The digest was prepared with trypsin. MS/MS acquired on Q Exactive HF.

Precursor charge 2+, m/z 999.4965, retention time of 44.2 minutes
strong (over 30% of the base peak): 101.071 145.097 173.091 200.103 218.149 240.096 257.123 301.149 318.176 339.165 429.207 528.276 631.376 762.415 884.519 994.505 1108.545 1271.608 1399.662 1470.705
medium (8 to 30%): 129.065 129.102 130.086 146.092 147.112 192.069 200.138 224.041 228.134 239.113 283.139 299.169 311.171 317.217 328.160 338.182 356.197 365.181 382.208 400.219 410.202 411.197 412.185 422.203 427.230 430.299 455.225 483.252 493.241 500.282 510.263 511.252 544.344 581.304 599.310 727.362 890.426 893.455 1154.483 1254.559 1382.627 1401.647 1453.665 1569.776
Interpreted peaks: {"y(1) +K": 147.112, "y(2) +A": 218.149, "y(3) +V": 317.217, "y(4) +L": 430.299, "y(5) +N": 544.344, "y(6) +S": 631.376, "y(7) +M": 762.415, "y(8) +M": 893.455, "y(9) +T": 994.505, "y(10) +N": 1108.545, "y(11) +Y": 1271.608, "y(12) +Q": 1399.662, "y(13) +A": 1470.705, "y(14) +V": 1569.776, "b(2) +TA": 173.091, "b(3) +Q": 301.149, "b(4) +Q": 429.207, "b(5) +V": 528.276, "b(6) +A": 599.310, "b(8) +QY": 890.426, "y(1)-H2O": 129.102, "y(1)-NH3": 130.086, "y(2)-H2O": 200.138, "y(12)-NH3": 1382.627, "y(13)-NH3": 1453.665, "b(3)-H2O": 283.139, "b(4)-H2O": 411.197, "b(4)-NH3": 412.185, "b(5)-H2O": 510.263, "b(5)-NH3": 511.252, "b(6)-H2O": 581.304, "a(2)": 145.097, "a(5)": 500.282, "internal AQ": 200.103, "internal QV": 228.134, "internal QQ": 257.123, "internal QVA": 299.169, "internal AQQ": 328.160, "internal AQQV": 427.230, "Q immonium": 101.071}
Plausible peptides:
1. TAQQVAQYNTMMSNLVAK 0.99
Mods: none; Chemical formula: C84H140N24O28S2; Theoretical neutral mass: 1996.9710 Da; Explained intensity: 74%; Bond coverage: 16 of 17; Measured neutral mass: 1996.978 Da; Residues whose order the peaks leave open: T1-A2